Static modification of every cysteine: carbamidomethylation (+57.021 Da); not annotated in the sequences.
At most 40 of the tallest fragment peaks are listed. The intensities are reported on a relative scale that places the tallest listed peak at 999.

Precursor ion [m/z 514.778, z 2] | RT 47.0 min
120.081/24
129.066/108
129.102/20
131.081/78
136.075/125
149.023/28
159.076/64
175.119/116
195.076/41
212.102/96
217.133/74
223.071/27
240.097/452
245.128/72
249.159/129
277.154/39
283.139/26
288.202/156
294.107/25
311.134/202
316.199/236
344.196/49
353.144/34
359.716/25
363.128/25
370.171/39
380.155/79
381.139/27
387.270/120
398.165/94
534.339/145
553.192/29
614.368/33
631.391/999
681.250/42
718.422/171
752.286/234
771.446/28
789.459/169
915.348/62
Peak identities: immonium F = 120.081, int AS-CO = 131.081, int AS = 159.076, y1 = 175.119, a2 = 212.102, int PF-CO = 217.133, b2-NH3 = 223.071, b2 = 240.097, int PF = 245.128, a3 = 283.139, y2 = 288.202, b3-NH3 = 294.107, b3 = 311.134, y5^2 = 316.199, int PFV = 344.196, y6^2 = 359.716, a4 = 370.171, b4-H2O = 380.155, b4-NH3 = 381.139, y3 = 387.270, b4 = 398.165, y4 = 534.339, y5-NH3 = 614.368, y5 = 631.391, y6 = 718.422, y7-H2O = 771.446, y7 = 789.459
Plausible peptides:
1. [Gln->pyro-Glu]-QQASPFVLR: near certain, 99%
PTMs: cyclisation to pyroglutamate on the N-terminus | Backbone bonds with an ion: 7 of 8 | Protein match: Mediator of RNA polymerase II transcription subunit 18 (MED18, Q9BUE0) | Protein positions: 63-71 | Taxon: Homo sapiens | Precursor neutral mass: 1027.541 Da

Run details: The sample comes from Homo sapiens. Fragment ions were generated by HCD.